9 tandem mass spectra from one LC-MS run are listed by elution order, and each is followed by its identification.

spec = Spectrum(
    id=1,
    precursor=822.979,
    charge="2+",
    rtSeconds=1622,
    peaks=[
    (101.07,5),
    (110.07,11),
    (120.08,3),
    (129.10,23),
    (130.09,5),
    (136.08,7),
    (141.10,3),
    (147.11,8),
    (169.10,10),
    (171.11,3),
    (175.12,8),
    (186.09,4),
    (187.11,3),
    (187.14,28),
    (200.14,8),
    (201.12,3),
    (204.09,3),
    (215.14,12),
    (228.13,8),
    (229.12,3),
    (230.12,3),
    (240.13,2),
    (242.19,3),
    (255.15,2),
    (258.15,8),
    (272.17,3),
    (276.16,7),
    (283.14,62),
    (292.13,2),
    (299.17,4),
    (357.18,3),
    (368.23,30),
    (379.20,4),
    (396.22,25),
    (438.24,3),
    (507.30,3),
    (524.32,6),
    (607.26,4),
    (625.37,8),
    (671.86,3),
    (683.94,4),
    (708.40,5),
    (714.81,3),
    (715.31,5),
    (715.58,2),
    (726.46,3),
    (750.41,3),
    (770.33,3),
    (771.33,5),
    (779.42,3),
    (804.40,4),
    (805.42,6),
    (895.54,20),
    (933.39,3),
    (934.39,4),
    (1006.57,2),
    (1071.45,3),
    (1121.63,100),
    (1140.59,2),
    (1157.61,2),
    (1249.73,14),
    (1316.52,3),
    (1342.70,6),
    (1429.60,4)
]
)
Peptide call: PANIKPEPGSVLVAPR (good, 90%)
Annotation: 141.10 a2; 169.10 b2; 171.11 int(VA); 175.12 y1; 186.09 int(AN); 187.11 int(SV); 200.14 int(NI-CO); 228.13 int(NI); 242.19 int(IK); 255.15 a3; 272.17 y2; 283.14 b3; 299.17 int(ANI); 368.23 a4; 379.20 b4-NH3; 396.22 b4; 507.30 b5-NH3; 524.32 b5; 625.37 y12 2+; 750.41 b7; 895.54 y9; 1006.57 y10-H2O; 1121.63 y11; 1249.73 y12

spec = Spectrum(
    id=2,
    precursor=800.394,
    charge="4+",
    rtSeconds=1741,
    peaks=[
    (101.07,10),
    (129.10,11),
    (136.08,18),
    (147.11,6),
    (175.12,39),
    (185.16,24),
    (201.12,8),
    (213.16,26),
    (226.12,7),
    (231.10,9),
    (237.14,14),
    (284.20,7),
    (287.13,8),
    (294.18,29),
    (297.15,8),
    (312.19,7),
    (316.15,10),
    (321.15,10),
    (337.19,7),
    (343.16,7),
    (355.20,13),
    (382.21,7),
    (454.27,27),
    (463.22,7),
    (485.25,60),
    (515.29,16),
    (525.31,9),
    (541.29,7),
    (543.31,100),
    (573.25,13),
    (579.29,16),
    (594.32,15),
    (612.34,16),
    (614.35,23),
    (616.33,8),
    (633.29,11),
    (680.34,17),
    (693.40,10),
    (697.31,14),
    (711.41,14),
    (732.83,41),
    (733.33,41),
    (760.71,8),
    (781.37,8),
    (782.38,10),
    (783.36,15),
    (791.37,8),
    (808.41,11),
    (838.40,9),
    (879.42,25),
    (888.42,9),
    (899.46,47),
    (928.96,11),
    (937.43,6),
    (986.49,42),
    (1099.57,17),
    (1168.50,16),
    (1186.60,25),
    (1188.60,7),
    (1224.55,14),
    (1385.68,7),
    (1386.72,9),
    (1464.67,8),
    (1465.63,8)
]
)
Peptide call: VHEQTYSHGEPQAPLTVVGETEQTGTM[+15.9949]VR selected as M+1 (good, 90%)
Annotation: 101.07 Q immonium; 136.08 Y immonium; 175.12 y1; 237.14 b2; 287.13 int(QTG); 297.15 int(PQA); 579.29 y5; 680.34 y6; 697.31 b12 2+; 732.83 b13 2+; 733.33 b13 2+ isotope; 791.37 y7-NH3; 808.41 y7; 879.42 b16-H2O 2+; 888.42 b16 2+; 928.96 b17-H2O 2+; 937.43 y8; 1168.50 b10; 1224.55 y11; 1464.67 b13

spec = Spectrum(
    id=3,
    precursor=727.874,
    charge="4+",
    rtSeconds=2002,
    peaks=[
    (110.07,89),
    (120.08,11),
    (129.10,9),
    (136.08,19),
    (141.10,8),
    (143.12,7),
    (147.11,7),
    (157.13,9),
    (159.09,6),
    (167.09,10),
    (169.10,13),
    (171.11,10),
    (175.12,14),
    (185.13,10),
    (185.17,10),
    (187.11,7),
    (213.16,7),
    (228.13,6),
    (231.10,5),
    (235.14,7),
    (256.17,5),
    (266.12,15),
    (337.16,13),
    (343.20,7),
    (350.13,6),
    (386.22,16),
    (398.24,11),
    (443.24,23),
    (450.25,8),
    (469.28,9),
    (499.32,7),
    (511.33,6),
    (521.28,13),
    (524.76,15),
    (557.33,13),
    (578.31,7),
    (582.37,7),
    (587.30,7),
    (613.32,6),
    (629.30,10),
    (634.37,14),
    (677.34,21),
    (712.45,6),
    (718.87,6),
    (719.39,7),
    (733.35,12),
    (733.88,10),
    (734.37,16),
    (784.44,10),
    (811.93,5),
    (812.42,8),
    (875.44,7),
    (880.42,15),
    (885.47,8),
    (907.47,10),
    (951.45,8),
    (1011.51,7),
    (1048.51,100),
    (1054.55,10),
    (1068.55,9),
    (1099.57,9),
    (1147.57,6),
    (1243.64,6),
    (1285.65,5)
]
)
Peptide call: AGHAIAIHNPANGELVGHVPAFGAEETAR selected as M+2 (firm, 99%)
Annotation: 110.07 H immonium; 120.08 F immonium; 141.10 int(PA-CO); 157.13 int(AI-CO); 169.10 int(PA); 175.12 y1; 185.13 int(AI); 185.17 int(LV-CO); 213.16 int(LV); 231.10 int(ET); 256.17 int(AIA); 266.12 b3; 337.16 b4; 386.22 b8 2+; 443.24 b9 2+; 450.25 b5; 521.28 b6; 524.76 y10 2+; 587.30 b18 3+; 634.37 b7; 677.34 b14 2+; 733.35 y7; 733.88 b15 2+; 734.37 b15 2+ isotope; 811.93 b17 2+; 812.42 b17 2+ isotope; 880.42 y8; 885.47 b9; 951.45 y9; 1011.51 y20 2+; 1048.51 y10; 1147.57 y11; 1285.65 y25 2+

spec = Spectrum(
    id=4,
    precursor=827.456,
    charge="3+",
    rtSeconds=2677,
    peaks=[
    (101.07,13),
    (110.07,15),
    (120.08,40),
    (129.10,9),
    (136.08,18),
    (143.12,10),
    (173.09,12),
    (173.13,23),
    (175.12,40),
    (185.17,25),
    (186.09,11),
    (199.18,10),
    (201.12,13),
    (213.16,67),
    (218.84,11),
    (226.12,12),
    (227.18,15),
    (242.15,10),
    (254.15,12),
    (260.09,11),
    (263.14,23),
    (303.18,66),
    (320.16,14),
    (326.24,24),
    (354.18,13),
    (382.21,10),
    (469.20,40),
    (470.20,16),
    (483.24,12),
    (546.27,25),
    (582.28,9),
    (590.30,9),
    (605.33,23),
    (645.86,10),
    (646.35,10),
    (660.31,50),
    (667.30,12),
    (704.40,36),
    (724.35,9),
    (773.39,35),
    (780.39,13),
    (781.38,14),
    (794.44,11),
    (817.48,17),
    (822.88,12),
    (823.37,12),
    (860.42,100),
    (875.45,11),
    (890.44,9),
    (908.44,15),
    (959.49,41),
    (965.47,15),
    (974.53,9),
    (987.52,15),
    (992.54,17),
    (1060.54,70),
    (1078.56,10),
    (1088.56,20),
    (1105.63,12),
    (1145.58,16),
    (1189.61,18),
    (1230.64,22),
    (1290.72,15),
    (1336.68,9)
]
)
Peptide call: IVLPQQDPTLQGITISINGADQR selected as M+3 (firm, 99%)
Annotation: 101.07 Q immonium; 175.12 y1; 185.17 a2; 213.16 b2; 303.18 y2; 326.24 b3; 354.18 int(PQQ); 469.20 int(PQQD); 546.27 y5; 660.31 y6; 667.30 int(PQQDPT); 773.39 y7; 794.44 b7; 860.42 y8; 974.53 b9-H2O; 992.54 b9; 1105.63 b10

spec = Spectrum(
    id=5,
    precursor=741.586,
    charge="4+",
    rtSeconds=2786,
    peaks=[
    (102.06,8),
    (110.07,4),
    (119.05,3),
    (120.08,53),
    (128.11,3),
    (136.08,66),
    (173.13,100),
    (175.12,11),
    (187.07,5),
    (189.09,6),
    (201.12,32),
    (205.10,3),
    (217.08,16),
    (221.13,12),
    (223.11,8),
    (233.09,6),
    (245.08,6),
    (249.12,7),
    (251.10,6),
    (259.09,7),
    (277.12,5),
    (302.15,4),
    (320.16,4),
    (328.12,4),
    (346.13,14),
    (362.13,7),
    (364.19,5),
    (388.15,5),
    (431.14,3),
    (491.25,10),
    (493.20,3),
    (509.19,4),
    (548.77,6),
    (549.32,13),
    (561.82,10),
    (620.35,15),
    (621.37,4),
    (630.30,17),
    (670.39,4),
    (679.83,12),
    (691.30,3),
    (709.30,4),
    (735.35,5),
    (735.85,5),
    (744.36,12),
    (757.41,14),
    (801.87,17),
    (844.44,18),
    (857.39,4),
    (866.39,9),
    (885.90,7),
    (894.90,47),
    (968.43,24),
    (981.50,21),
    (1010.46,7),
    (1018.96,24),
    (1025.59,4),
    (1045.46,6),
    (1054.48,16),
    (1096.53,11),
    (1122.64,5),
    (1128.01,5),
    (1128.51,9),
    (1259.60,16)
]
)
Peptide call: SLYSEEFATFGEDEVYDHSHAGGFIR (firm, 99%)
Annotation: 102.06 E immonium; 110.07 H immonium; 120.08 F immonium; 136.08 Y immonium; 173.13 a2; 175.12 y1; 187.07 int(GE); 189.09 int(SE-CO); 201.12 b2; 205.10 int(FG); 217.08 int(SE); 221.13 int(TF-CO); 223.11 int(YS-CO); 233.09 int(YS-H2O); 245.08 int(ED); 249.12 int(TF); 251.10 int(YS); 259.09 int(EE); 277.12 int(EF); 302.15 int(FAT-H2O); 320.16 int(FAT); 328.12 int(SEE-H2O); 346.13 int(SEE); 364.19 b3; 431.14 int(GEDE); 491.25 y9 2+; 493.20 int(SEEF); 509.19 int(YSEE); 548.77 y10 2+; 549.32 y5; 620.35 y6; 630.30 y11 2+; 679.83 y12 2+; 691.30 b6-H2O; 709.30 b6; 735.35 y13-H2O 2+; 735.85 y13-NH3 2+; 744.36 y13 2+; 757.41 y7; 801.87 y14 2+; 844.44 y8; 857.39 y15-H2O 2+; 866.39 y15 2+; 885.90 y16-H2O 2+; 894.90 y16 2+; 968.43 y17 2+; 981.50 y9; 1018.96 y18 2+; 1045.46 y19-H2O 2+; 1054.48 y19 2+; 1096.53 y10; 1128.01 y20 2+; 1128.51 y20 2+ isotope; 1259.60 y11

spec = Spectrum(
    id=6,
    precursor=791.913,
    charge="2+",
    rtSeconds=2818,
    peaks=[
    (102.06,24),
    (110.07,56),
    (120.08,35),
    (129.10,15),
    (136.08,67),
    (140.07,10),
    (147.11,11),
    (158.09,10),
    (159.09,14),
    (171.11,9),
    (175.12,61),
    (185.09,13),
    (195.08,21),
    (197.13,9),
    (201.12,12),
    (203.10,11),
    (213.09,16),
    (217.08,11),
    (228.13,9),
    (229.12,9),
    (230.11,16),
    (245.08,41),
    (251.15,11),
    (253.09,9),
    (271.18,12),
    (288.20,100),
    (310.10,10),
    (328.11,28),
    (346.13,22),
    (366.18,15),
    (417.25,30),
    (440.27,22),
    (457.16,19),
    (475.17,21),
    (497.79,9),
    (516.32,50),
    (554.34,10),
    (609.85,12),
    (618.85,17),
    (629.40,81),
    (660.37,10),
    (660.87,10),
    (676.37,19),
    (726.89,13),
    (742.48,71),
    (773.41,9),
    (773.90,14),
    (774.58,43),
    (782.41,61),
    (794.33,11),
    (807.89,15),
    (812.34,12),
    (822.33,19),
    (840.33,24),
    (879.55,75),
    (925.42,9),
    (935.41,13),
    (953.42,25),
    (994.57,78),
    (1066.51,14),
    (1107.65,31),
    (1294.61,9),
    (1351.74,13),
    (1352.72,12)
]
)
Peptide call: ETDELDHLIVELR selected as M+1 (firm, 99%)
Annotation: 102.06 a1; 110.07 H immonium; 158.09 y1-NH3; 175.12 y1; 201.12 int(LD-CO); 203.10 a2; 213.09 b2-H2O; 217.08 int(TD); 229.12 int(LD); 245.08 int(DE); 251.15 int(HL); 253.09 int(DH); 271.18 y2-NH3; 288.20 y2; 328.11 b3-H2O; 346.13 b3; 366.18 int(LDH); 417.25 y3; 440.27 y7 2+; 457.16 b4-H2O; 475.17 b4; 497.79 y8 2+; 516.32 y4; 554.34 y9 2+; 609.85 y10-H2O 2+; 618.85 y10 2+; 629.40 y5; 676.37 y11 2+; 726.89 y12 2+; 742.48 y6; 782.41 p-H2O 2+; 812.34 a7; 822.33 b7-H2O; 840.33 b7; 879.55 y7; 925.42 a8; 935.41 b8-H2O; 953.42 b8; 994.57 y8; 1066.51 b9; 1107.65 y9; 1294.61 b11

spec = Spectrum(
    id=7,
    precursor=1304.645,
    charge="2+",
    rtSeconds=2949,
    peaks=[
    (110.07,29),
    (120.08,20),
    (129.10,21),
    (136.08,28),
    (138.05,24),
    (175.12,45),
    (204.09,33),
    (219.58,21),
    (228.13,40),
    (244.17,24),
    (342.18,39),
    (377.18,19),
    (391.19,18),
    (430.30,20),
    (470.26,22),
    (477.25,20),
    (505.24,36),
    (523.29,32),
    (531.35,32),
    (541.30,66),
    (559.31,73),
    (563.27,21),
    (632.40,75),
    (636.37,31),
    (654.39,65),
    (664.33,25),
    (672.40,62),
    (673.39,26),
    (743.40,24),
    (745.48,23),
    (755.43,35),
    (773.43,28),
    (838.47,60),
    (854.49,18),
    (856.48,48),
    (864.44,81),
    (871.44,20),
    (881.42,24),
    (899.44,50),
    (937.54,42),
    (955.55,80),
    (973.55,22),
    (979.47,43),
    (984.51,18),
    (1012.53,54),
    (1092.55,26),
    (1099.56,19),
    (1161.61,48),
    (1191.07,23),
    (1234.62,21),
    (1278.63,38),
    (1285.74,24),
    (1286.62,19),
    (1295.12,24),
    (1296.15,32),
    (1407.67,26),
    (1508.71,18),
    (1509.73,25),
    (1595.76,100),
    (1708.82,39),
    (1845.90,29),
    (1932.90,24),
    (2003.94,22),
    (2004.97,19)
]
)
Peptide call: VQNYVASHISTEWIDSLTATSER selected as M+1 (firm, 99%)
Annotation: 110.07 H immonium; 136.08 Y immonium; 175.12 y1; 228.13 b2; 342.18 b3; 377.18 int(NYV); 391.19 y3; 477.25 a4; 505.24 b4; 563.27 y5; 664.33 y6; 864.44 y8; 871.44 a8; 881.42 b8-H2O; 899.44 b8; 979.47 y9; 1012.53 b9; 1092.55 y10; 1099.56 b10; 1278.63 y11; 1295.12 p-H2O 2+; 1407.67 y12; 1508.71 y13; 1595.76 y14; 1708.82 y15; 1845.90 y16; 1932.90 y17; 2003.94 y18

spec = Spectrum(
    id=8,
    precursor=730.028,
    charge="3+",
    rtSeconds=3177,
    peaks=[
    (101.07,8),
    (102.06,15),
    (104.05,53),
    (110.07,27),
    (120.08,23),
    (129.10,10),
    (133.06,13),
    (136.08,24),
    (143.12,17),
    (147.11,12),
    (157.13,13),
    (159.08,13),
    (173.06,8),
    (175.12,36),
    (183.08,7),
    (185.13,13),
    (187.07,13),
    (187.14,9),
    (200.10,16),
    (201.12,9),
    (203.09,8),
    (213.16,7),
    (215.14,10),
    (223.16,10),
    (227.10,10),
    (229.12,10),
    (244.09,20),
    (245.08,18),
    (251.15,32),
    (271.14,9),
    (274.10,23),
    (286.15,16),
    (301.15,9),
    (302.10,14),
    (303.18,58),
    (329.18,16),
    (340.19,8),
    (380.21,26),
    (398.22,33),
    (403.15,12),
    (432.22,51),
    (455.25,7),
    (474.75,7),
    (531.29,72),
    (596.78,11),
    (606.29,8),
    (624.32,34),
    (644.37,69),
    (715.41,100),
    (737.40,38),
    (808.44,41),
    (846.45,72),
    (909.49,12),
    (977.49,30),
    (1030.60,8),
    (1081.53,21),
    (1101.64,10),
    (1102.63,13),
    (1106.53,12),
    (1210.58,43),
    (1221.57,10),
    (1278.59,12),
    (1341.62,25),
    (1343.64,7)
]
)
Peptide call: HLFPELATGDEMMALVEQR selected as M+1 (firm, 99%)
Annotation: 101.07 Q immonium; 102.06 E immonium; 104.05 M immonium; 110.07 H immonium; 120.08 F immonium; 157.13 int(LA-CO); 159.08 int(TG); 173.06 int(GD); 175.12 y1; 185.13 int(LA); 201.12 int(VE-CO); 203.09 int(MA); 213.16 int(LV); 223.16 a2; 227.10 int(PE); 229.12 int(VE); 245.08 int(DE); 251.15 b2; 274.10 int(TGD); 286.15 y2-NH3; 302.10 int(GDE); 303.18 y2; 340.19 int(PEL); 380.21 b3-H2O; 398.22 b3; 403.15 int(TGDE); 432.22 y3; 455.25 b8 2+; 474.75 b9-H2O 2+; 531.29 y4; 596.78 b11-H2O 2+; 624.32 b5; 644.37 y5; 715.41 y6; 737.40 b6; 808.44 b7; 846.45 y7; 909.49 b8; 977.49 y8; 1081.53 b10; 1106.53 y9; 1210.58 b11; 1221.57 y10; 1278.59 y11; 1341.62 b12

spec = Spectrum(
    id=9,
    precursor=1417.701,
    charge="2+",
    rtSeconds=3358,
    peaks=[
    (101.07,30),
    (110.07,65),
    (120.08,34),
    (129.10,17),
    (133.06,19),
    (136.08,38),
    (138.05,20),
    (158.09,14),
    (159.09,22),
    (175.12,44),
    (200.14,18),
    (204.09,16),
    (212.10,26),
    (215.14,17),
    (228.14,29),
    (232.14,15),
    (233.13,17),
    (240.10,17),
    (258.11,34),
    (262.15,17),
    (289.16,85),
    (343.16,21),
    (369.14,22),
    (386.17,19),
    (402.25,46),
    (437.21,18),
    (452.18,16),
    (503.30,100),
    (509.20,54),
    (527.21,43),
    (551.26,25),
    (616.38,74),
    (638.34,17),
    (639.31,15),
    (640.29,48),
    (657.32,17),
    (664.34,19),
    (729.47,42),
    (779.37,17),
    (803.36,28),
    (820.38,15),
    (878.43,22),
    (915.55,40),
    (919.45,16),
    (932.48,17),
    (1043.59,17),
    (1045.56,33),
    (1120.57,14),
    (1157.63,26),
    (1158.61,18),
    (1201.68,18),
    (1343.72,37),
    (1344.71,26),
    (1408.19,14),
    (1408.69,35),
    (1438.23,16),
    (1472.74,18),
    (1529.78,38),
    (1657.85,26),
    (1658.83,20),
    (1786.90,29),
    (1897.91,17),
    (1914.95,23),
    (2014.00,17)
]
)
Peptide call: QEQTGLYVQEQGEWNQWLLTLGGR selected as M+1 (firm, 99%)
Annotation: 101.07 a1; 136.08 Y immonium; 158.09 y1-NH3; 159.09 W immonium; 175.12 y1; 200.14 int(VQ-CO); 215.14 int(LT); 228.14 int(VQ); 232.14 y2; 240.10 b2-H2O; 258.11 b2; 289.16 y3; 369.14 b3-NH3; 386.17 b3; 402.25 y4; 503.30 y5; 527.21 b5-NH3; 616.38 y6; 639.31 b6-H2O; 640.29 b6-NH3; 657.32 b6; 729.47 y7; 803.36 b7-NH3; 820.38 b7; 915.55 y8; 919.45 b8; 1043.59 y9; 1157.63 y10; 1343.72 y11; 1408.19 p-H2O 2+; 1408.69 p-NH3 2+; 1472.74 y12; 1529.78 y13; 1657.85 y14; 1786.90 y15; 1897.91 y16-NH3; 1914.95 y16; 2014.00 y17

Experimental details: Enzyme: trypsin. Mass spectrometer: Q Exactive.